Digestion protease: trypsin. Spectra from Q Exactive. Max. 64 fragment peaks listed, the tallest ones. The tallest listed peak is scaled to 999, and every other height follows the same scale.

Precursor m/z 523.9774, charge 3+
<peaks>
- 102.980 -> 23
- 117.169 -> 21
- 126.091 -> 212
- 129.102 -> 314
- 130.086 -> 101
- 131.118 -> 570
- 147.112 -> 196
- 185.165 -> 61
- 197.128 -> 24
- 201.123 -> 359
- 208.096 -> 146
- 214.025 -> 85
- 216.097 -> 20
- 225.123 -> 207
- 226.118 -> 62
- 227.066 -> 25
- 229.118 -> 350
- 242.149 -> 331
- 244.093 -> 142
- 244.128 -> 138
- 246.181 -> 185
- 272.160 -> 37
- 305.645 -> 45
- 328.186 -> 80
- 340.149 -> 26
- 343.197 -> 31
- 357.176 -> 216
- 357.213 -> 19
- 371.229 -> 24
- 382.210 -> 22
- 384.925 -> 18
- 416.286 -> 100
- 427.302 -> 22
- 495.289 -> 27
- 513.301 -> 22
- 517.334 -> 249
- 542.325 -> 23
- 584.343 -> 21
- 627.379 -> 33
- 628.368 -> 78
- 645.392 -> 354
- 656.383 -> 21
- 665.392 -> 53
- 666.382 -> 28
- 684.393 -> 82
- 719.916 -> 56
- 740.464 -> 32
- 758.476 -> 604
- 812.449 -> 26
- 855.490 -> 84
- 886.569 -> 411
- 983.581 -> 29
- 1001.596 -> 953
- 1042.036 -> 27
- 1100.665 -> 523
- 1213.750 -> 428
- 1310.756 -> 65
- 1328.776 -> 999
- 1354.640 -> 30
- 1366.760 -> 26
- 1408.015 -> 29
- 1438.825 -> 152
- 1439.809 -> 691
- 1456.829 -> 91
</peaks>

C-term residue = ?
K = lysine.

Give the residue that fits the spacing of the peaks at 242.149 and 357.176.
The separation is 115.027, consistent with aspartate (D) at residue mass 115.027.

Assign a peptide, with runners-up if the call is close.
LQDLVDKLQTK(ac)VK 0.99

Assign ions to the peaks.
1328.78 is y11, 1001.60 is y8, 1439.81 is y12-NH3, 758.48 is y6, 1100.67 is y9, 1213.75 is y10, 886.57 is y7, 201.12 is int DL-CO, 645.39 is y5, 229.12 is int DL, 242.15 is b2, 129.10 is y1-H2O, 517.33 is y4, 357.18 is b3, 126.09 is Imm-K(ac)-NH3, 225.12 is b2-NH3, 147.11 is y1, 246.18 is y2, 1438.83 is y12-H2O, 244.09 is int QD, 244.13 is int DK, 130.09 is y1-NH3, 416.29 is y3, 1456.83 is y12, 328.19 is int DLV, 628.37 is y5-NH3, 1310.76 is y11-H2O, 719.92 is y12-H2O++, 272.16 is int TK(ac), 627.38 is y5-H2O, 740.46 is y6-H2O, 343.20 is int VDK, 983.58 is y8-H2O, 340.15 is b3-NH3, 812.45 is b7, 371.23 is y6-NH3++, 542.33 is y9-NH3++, 513.30 is int LQTK(ac), 656.38 is y11-NH3++, 216.10 is int QD-CO, 357.21 is int DKL

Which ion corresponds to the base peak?
For m/z 1328.776, the assignment is y11: the last 11 residues (DLVDKLQTKVK), charge 1+.

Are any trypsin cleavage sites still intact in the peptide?
Missed cleavage count: 1; located after K7.

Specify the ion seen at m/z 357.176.
Peak m/z 357.176 -> b3: the first 3 residues (LQD), charge 1+.